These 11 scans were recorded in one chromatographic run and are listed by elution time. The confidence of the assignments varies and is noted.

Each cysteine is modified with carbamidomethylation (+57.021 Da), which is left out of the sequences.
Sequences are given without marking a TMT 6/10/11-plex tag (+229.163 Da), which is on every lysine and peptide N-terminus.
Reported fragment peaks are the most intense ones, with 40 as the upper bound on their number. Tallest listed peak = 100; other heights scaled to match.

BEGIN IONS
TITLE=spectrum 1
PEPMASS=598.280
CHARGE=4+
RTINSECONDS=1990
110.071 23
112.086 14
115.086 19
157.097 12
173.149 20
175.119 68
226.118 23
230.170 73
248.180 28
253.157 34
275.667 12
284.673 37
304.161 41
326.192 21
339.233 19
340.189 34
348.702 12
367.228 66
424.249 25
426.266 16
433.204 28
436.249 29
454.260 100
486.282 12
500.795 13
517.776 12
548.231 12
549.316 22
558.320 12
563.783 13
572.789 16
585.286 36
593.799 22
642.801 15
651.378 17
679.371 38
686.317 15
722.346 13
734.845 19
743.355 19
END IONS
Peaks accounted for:
175.119,y1
304.161,y2
433.204,y3
548.231,y4
367.228,b1
454.260,b2
679.371,b4
340.189,b4^2+
686.317,y5-H2O
593.799,y10-H3PO4^2+
743.355,y13-H3PO4^2+
436.249,b2-H2O
339.233,a1
426.266,a2
651.378,a4
226.118,int PQ
110.071,imm H
112.086,imm R-NH3
230.170,tag ion
Proposed peptide: HSPQQPSN(deam)GS(ph)LRSRDEER
Confidence: 75%
Close rivals: HSPQQPSNGSLRS(ph)RDEER selected as M+1 (5%); HSPQQPSNGS(ph)LRSRDEER selected as M+1 (5%); anything else (15%)
Source protein: Tight junction protein 1 (TJP1, Q07157)
Position in protein: 328-345

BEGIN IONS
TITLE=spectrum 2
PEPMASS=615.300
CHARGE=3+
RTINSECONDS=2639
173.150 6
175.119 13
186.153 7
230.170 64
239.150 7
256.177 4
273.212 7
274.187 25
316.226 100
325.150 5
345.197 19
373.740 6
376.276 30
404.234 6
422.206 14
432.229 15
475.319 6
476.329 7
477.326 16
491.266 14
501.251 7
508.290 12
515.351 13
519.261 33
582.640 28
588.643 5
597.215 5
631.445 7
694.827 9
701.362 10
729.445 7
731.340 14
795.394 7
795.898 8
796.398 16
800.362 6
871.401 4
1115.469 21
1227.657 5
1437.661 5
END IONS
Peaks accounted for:
376.276,y1
631.445,y3
316.226,y3^2+
373.740,y4^2+
345.197,b1
432.229,b2
519.261,b3
731.340,b5
515.351,y2-NH3
729.445,y4-NH3
508.290,y7-H3PO4^2+
1227.657,y9-H3PO4
701.362,y11-H3PO4^2+
501.251,b3-H2O
800.362,b6-H3PO4
871.401,b7-H3PO4
1115.469,b9-H3PO4
404.234,a2
491.266,a3
582.640,parent-H3PO4^3+
256.177,int VR
230.170,tag ion
Proposed peptide: DSSPDS(ph)AEDVRK
Confidence: 99%
PTMs: phosphorylation on S6
Monoisotopic mass: 1842.8766 Da
Residues whose order the peaks leave open: P4-D5, S6-E8, V10-R11

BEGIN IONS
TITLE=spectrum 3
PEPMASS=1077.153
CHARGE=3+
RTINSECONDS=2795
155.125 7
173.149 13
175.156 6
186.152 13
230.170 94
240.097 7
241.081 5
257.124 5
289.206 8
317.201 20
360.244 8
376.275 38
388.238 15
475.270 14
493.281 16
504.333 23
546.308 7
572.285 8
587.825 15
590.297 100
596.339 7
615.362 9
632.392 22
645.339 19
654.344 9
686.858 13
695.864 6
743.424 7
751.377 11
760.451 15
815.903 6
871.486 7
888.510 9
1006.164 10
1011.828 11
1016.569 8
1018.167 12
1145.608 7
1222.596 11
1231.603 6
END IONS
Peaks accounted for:
376.275,y1
504.333,y2
632.392,y3
760.451,y4
888.510,y5
1016.569,y6
1145.608,y7
317.201,b1
388.238,b2
475.270,b3
590.297,b4
615.362,y3-NH3
743.424,y4-NH3
871.486,y5-NH3
572.285,b4-H2O
587.825,b8-H3PO4^2+
645.339,b9-H3PO4^2+
289.206,a1
360.244,a2
257.124,int QQ
230.170,tag ion
Proposed peptide: SASN(deam)GS(ph)KTDT(ph)EEEEEQQQQQK
Confidence: 90%
PTMs: deamidation on N4, phosphorylation on S6 and phosphorylation on T10
Monoisotopic mass: 3228.4317 Da
Source protein: Transcription factor 20 (TCF20, Q9UGU0)
Position in protein: 1755-1775
Residues whose order the peaks leave open: G5-E14

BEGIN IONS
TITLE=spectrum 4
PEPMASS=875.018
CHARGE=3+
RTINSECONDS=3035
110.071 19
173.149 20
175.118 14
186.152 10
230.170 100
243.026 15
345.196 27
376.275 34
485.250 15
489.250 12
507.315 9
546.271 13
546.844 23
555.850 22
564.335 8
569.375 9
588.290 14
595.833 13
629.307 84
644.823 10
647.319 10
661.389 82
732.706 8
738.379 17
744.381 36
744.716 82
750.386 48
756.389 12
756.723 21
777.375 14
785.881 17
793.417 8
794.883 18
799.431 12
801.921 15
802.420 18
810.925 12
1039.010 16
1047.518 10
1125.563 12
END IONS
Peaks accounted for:
376.275,y1
507.315,y2
564.335,y3
661.389,y4
345.196,b1
489.250,b3
546.271,b4
647.319,b5
629.307,b5-H2O
485.250,b8-H3PO4^2+
110.071,imm H
230.170,tag ion
Proposed peptide: DGSGTPS(ph)RHS(ph)LS(ph)GSS(ph)PGMK
Confidence: 30%
Close rivals: DGSGTPS(ph)RHSLS(ph)GS(ph)S(ph)PGMK (25%); DGSGTPS(ph)RHS(ph)LSGS(ph)S(ph)PGMK (20%); DGSGTPS(ph)RHS(ph)LS(ph)GS(ph)SPGMK (5%); anything else (20%)
The peaks do not settle the modification site.

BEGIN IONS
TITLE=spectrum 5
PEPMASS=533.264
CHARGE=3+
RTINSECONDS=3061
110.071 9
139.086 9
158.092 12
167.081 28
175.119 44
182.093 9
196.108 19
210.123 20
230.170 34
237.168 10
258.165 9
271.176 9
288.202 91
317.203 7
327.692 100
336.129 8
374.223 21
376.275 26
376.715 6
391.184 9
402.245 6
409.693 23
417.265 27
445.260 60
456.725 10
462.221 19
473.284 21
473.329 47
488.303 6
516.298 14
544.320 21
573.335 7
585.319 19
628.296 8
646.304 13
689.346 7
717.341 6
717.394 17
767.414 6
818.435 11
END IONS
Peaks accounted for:
175.119,y1
288.202,y2
573.335,y5
717.394,y7
818.435,y8
317.203,b1
374.223,b2
445.260,b3
516.298,b4
158.092,y1-NH3
271.176,y2-NH3
585.319,b5-H3PO4
417.265,a3
488.303,a4
230.170,tag ion
Proposed peptide: SGAAS(ph)PTGSAVDIR
Confidence: 98%
PTMs: phosphorylation on S5
Monoisotopic mass: 1596.7712 Da
Source protein: Neuroblast differentiation-associated protein AHNAK (AHNAK, Q09666)
Position in protein: 212-225
Residues whose order the peaks leave open: S5-P6, G8-S9, A10-D12

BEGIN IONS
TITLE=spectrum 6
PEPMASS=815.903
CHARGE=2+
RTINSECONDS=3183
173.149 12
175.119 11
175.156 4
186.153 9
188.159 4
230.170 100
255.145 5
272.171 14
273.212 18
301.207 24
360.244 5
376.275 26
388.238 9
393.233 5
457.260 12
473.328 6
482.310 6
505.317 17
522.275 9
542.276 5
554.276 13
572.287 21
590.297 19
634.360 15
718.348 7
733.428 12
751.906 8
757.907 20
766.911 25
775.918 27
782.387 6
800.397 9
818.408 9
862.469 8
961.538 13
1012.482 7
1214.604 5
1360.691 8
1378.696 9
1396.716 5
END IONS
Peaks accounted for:
376.275,y1
505.317,y2
634.360,y3
733.428,y4
862.469,y5
961.538,y6
301.207,b1
388.238,b2
457.260,b3-H3PO4
572.287,b4-H3PO4
800.397,b6-H3PO4
273.212,a1
360.244,a2
766.911,parent-H3PO4^2+
230.170,tag ion
Proposed peptide: ASS(ph)DVEVEEK
Confidence: 98%
PTMs: phosphorylation on S3
Monoisotopic mass: 1629.7904 Da
Source protein: PC4 and SFRS1-interacting protein (PSIP1, O75475)
Position in protein: 104-113
Residues whose order the peaks leave open: S3-D4

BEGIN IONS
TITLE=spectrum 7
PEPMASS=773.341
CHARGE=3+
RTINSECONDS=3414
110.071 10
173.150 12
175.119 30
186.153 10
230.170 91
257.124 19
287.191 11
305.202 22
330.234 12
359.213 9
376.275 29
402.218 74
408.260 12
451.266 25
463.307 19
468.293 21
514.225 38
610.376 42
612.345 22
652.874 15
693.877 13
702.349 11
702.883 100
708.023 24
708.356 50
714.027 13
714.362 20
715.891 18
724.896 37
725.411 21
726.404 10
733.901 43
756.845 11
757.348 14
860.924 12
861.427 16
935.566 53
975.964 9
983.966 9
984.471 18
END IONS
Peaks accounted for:
376.275,y1
463.307,y2
610.376,y3
287.191,b1
402.218,b2
230.170,tag ion
Proposed peptide: GN(deam)GS(ph)GGSRENS(ph)TVDFSK
Confidence: 75%
Close rivals: anything else (25%)

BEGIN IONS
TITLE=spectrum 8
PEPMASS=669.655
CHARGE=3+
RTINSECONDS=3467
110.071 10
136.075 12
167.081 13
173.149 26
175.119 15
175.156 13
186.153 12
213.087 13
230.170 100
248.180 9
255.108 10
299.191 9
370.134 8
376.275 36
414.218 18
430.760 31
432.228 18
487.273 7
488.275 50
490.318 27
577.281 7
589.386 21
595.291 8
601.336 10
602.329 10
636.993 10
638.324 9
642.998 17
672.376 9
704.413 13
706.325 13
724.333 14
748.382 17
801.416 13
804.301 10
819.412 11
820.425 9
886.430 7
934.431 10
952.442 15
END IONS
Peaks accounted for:
376.275,y1
490.318,y2
589.386,y3
704.413,y4
430.760,y5^2+
488.275,y6^2+
602.329,y8^2+
748.382,y10^2+
804.301,b4
414.218,b2-H3PO4
577.281,b3-H3PO4
706.325,b4-H3PO4
819.412,b5-H3PO4
934.431,b6-H3PO4
636.993,parent-H3PO4^3+
136.075,imm Y
230.170,tag ion
Proposed peptide: S(ph)DYEIDDRDVNK
Confidence: 99%
PTMs: phosphorylation on S1
Monoisotopic mass: 2005.9400 Da
Source protein: La-related protein 1 (LARP1, Q6PKG0)
Position in protein: 631-642
Residues whose order the peaks leave open: S1-D2, Y3-E4, I5-D6

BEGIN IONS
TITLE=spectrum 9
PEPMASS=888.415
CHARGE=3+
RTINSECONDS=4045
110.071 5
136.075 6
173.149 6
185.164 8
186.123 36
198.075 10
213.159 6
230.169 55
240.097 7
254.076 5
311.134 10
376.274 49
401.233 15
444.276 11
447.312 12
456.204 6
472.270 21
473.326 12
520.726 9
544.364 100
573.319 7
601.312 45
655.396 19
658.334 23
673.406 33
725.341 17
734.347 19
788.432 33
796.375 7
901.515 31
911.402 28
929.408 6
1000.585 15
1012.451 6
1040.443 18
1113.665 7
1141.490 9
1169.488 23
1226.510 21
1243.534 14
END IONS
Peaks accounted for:
376.274,y1
911.402,b6
1040.443,b7
1012.451,a7
136.075,imm Y
230.169,tag ion
Proposed peptide: EVS(ph)ANTEDSSMSGYLYRSK selected as M+1
Confidence: 45%
Close rivals: PCDLHCT(ph)TVDGQRQLMVPAR (10%); anything else (45%)
More than one sequence is compatible with the scan.

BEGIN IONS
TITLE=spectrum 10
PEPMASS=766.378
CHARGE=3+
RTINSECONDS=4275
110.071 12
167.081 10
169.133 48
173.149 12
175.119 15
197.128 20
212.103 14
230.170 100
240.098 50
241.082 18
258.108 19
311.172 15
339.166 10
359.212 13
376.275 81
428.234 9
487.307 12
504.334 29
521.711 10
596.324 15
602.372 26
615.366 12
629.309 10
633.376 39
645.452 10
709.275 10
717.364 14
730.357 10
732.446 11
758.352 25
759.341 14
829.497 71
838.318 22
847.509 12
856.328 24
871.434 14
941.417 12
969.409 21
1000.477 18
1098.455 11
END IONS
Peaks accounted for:
376.275,y1
504.334,y2
633.376,y3
732.446,y4
829.497,y5
359.212,b1
856.328,b5
969.409,b6
1098.455,b7
487.307,y2-NH3
615.366,y3-H2O
428.234,b2-H3PO4
629.309,b4-H3PO4
709.275,b4-H2O
758.352,b5-H3PO4
838.318,b5-H2O
871.434,b6-H3PO4
1000.477,b7-H3PO4
941.417,a6
169.133,int PV-CO
197.128,int PV
240.098,int EQ-H2O
258.108,int EQ
230.170,tag ion
Proposed peptide: ES(ph)NSEIEQEIPVEQK
Confidence: 98%
PTMs: phosphorylation on S2
Monoisotopic mass: 2296.1241 Da
Source protein: Nucleolar RNA helicase 2 (DDX21, Q9NR30)
Position in protein: 170-184
Residues whose order the peaks leave open: S2-E5, Q8-I10

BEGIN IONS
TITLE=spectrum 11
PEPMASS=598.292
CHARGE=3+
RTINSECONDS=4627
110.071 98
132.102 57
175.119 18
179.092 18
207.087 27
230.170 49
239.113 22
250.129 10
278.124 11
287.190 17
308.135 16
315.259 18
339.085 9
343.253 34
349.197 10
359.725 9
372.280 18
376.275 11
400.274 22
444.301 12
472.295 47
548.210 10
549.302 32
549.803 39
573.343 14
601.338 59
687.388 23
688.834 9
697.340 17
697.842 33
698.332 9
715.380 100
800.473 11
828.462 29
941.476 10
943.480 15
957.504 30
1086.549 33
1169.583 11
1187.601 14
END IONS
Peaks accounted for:
132.102,y1
343.253,b1
472.295,b2
601.338,b3
715.380,b4
828.462,b5
957.504,b6
1086.549,b7
1169.583,b8-H3PO4
697.340,b10-H3PO4^2+
315.259,a1
444.301,a2
573.343,a3
687.388,a4
800.473,a5
110.071,imm H
230.170,tag ion
Proposed peptide: LEENLQ(deam)ET(ph)HSAVL
Confidence: 75%
Close rivals: anything else (25%)

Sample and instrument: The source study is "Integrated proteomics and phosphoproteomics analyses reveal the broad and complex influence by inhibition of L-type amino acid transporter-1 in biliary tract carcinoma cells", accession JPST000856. This one is from Homo sapiens. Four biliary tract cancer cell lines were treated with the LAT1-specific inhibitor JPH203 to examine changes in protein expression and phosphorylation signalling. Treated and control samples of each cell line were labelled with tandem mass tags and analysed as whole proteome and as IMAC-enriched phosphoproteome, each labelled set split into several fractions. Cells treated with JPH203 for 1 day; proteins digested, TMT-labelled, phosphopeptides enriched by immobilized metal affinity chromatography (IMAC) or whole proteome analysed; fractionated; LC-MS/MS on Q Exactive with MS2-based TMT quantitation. Sample conditions: strain: HuCCT1; material: biliary tract cancer cells; extract: IMAC phosphopeptide enrichment. Protease used: trypsin. Instrument = Q Exactive.